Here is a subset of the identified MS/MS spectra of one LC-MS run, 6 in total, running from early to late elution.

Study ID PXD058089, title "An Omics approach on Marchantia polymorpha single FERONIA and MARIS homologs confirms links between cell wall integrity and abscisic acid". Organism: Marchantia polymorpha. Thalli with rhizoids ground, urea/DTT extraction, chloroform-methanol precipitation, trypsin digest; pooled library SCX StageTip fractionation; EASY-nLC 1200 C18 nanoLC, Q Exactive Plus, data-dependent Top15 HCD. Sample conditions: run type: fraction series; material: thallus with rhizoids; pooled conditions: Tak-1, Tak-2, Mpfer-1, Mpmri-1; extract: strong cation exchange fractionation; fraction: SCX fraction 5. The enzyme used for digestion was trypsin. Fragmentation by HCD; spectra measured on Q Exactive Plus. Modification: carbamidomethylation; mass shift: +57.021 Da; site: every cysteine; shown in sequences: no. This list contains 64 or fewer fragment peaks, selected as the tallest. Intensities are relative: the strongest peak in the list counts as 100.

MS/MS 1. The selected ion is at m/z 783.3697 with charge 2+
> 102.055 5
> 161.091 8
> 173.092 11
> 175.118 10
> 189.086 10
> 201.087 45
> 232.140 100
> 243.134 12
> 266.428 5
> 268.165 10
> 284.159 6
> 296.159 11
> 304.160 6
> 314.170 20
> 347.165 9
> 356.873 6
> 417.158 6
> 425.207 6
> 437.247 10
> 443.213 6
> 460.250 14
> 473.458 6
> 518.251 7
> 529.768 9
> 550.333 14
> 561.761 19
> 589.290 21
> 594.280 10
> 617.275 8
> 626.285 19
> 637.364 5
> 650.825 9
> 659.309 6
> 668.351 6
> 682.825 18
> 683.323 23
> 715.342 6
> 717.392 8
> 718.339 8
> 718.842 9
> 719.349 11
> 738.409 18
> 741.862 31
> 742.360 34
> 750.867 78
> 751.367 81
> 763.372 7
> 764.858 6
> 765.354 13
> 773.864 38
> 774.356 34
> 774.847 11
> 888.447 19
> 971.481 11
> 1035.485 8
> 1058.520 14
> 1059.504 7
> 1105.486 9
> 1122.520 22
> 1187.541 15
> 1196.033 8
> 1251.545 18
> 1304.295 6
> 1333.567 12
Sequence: EAIESM(ox)NGKELDGR isolated at M+1
Match confidence: 99%
Modifications: oxidation on M6; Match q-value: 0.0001
Labelled peaks:
- 102.055: a1
- 173.092: a2
- 175.118: y1
- 201.087: b2
- 232.140: y2
- 243.134: int IE
- 296.159: b3-18
- 314.170: b3
- 347.165: y3
- 425.207: b4-18
- 443.213: b4
- 460.250: y4
- 518.251: y9^2
- 561.761: y10^2
- 589.290: y5
- 594.280: y11-64^2
- 617.275: y11-18^2
- 626.285: y11^2
- 650.825: y12-64^2
- 682.825: y12^2
- 683.323: y12^2 isotope
- 717.392: y6
- 718.339: y13^2
- 718.842: y13^2 isotope
- 719.349: y13^2 2nd isotope
- 750.867: parent-64^2
- 751.367: parent-64^2 isotope
- 773.864: parent-18^2
- 774.356: parent-17^2
- 888.447: y8
- 971.481: y9-64
- 1035.485: y9
- 1058.520: y10-64
- 1105.486: b10
- 1122.520: y10
- 1251.545: y11

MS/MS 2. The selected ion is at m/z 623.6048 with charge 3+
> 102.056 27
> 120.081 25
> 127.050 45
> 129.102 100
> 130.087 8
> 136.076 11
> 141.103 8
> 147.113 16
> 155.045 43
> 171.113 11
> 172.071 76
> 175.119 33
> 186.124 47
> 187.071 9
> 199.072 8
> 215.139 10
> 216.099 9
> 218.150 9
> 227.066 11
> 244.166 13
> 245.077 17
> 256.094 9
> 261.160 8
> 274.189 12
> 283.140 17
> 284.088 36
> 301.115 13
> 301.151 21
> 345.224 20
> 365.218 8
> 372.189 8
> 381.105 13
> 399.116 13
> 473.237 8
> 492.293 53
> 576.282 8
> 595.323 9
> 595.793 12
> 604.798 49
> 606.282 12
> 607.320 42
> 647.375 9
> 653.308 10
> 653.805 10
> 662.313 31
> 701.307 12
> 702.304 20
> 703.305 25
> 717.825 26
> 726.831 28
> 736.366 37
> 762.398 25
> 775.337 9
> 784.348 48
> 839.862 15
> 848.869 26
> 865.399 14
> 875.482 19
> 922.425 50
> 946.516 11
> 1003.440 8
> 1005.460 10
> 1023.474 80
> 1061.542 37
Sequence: GNEDEDGKTGEEDFAVR isolated at M+1
Match confidence: 99%
Modifications: none; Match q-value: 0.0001
Labelled peaks:
- 102.056: imm(E)
- 120.081: imm(F)
- 155.045: b2-17
- 171.113: int AV
- 172.071: b2
- 175.119: y1
- 186.124: int GK
- 187.071: int GE
- 227.066: int ED-18
- 245.077: int ED
- 274.189: y2
- 284.088: b3-17
- 301.115: b3
- 301.151: int DGK
- 345.224: y3
- 399.116: b4-17
- 492.293: y4
- 576.282: y10^2
- 595.793: y11-18^2
- 604.798: y11^2
- 607.320: y5
- 653.308: y12-18^2
- 653.805: y12-17^2
- 662.313: y12^2
- 717.825: y13-18^2
- 726.831: y13^2
- 736.366: y6
- 775.337: y14-18^2
- 784.348: y14^2
- 839.862: y15-18^2
- 848.869: y15^2
- 865.399: y7
- 922.425: y8
- 1005.460: y9-18
- 1023.474: y9

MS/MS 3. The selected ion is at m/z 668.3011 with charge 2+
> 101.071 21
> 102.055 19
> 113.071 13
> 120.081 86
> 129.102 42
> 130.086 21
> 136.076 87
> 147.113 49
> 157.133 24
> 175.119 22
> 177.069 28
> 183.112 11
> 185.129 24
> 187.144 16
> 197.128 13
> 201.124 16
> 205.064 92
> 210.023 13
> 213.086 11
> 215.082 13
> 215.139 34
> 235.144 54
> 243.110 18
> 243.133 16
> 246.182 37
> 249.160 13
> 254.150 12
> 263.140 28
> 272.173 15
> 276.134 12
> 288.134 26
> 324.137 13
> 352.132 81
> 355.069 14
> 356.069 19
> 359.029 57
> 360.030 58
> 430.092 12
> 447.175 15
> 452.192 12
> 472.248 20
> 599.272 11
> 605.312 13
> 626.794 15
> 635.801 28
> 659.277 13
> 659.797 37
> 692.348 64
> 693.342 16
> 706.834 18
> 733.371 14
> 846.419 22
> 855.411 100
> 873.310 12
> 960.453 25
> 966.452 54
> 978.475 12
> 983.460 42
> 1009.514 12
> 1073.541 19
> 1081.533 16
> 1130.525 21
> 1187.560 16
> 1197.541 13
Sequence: M(ox)GFQYSTEEVK isolated at M+1
Match confidence: 99%
Modifications: oxidation on M1; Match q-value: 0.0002; Protein's organism: Marchantia polymorpha
Labelled peaks:
- 101.071: imm(Q)
- 102.055: imm(E)
- 120.081: imm(F)
- 129.102: y1-18
- 130.086: y1-17
- 136.076: imm(Y)
- 147.113: y1
- 177.069: a2
- 205.064: b2
- 246.182: y2
- 276.134: int FQ
- 288.134: b3-64
- 324.137: a3
- 352.132: b3
- 447.175: int STEE
- 605.312: y5
- 635.801: parent-64^2
- 692.348: y6
- 855.411: y7
- 966.452: y8-17
- 983.460: y8
- 1130.525: y9
- 1187.560: y10

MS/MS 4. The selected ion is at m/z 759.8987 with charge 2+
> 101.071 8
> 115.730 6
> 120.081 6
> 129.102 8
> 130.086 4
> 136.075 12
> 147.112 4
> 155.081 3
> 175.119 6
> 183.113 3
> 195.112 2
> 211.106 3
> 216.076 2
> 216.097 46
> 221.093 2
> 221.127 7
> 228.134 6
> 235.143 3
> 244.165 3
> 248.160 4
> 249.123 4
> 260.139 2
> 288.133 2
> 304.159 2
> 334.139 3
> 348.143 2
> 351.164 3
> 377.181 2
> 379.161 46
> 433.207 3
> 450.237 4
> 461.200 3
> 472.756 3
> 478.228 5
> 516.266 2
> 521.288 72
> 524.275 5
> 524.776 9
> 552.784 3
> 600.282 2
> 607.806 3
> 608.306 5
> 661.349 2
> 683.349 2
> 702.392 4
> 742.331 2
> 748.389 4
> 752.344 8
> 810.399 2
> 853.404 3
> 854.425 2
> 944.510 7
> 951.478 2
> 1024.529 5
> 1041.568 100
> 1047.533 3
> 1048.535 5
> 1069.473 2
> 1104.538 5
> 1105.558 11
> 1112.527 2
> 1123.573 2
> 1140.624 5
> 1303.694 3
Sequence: TNYVPPVSNSTAIR
Match confidence: 90%
Modifications: none; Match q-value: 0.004; Protein's organism: Marchantia polymorpha; Specificity: one end was not made by the enzyme
Labelled peaks:
- 136.075: imm(Y)
- 175.119: y1
- 195.112: int PP
- 216.097: b2
- 351.164: a3
- 377.181: int NYV
- 379.161: b3
- 450.237: a4
- 461.200: b4-17
- 472.756: y9^2
- 478.228: b4
- 521.288: y10^2
- 748.389: y7
- 944.510: y9
- 1024.529: y10-17
- 1041.568: y10
- 1140.624: y11
- 1303.694: y12

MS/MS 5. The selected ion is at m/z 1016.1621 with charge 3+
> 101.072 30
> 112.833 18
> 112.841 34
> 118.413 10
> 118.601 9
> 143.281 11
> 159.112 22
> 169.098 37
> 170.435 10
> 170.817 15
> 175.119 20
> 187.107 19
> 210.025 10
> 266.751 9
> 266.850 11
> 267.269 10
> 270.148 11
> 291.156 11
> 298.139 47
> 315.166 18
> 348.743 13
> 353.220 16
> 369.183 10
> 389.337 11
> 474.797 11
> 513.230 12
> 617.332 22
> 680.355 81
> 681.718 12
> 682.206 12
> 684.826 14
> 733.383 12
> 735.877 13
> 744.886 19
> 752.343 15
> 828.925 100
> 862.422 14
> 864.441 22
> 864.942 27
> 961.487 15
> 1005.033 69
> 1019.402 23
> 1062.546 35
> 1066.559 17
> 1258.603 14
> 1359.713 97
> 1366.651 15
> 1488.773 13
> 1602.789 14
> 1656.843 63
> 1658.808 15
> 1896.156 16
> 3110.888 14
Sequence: SVQSEM(ox)GGSSAPALAPAEPTVTVETEEAKR isolated at M+1
Match confidence: 90%
Modifications: oxidation on M6; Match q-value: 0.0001; Protein's organism: Marchantia polymorpha
Labelled peaks:
- 101.072: imm(Q)
- 159.112: a2
- 169.098: b2-18
- 175.119: y1
- 187.107: b2
- 298.139: b3-17
- 315.166: b3
- 353.220: int APAL
- 513.230: b5-18
- 680.355: y12^2
- 733.383: y6
- 735.877: y13-18^2
- 744.886: y13^2
- 828.925: y15^2
- 862.422: y7
- 864.441: y16^2
- 864.942: y16^2 isotope
- 961.487: y8
- 1005.033: y19^2
- 1019.402: b11-18
- 1062.546: y9
- 1359.713: y12
- 1488.773: y13
- 1656.843: y15

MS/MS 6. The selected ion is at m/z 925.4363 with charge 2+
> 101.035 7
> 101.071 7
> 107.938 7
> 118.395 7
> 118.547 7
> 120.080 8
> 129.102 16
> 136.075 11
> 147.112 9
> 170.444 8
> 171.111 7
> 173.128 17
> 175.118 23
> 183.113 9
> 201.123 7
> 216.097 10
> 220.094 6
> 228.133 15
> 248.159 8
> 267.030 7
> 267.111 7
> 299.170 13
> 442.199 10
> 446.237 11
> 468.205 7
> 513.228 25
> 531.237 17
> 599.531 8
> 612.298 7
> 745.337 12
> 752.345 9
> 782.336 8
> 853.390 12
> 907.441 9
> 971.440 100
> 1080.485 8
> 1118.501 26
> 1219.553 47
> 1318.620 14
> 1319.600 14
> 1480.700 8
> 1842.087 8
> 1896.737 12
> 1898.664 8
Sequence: SIDSGAVTFPESPDEAAR isolated at M+1
Match confidence: 90%
Modifications: none; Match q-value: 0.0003
Labelled peaks:
- 120.080: imm(F)
- 171.111: int AV
- 173.128: a2
- 175.118: y1
- 183.113: b2-18
- 201.123: b2
- 216.097: int SGA
- 228.133: int GAV
- 446.237: y4
- 513.228: b6-18
- 531.237: b6
- 612.298: b7-18
- 745.337: y7
- 971.440: y9
- 1118.501: y10
- 1219.553: y11
- 1318.620: y12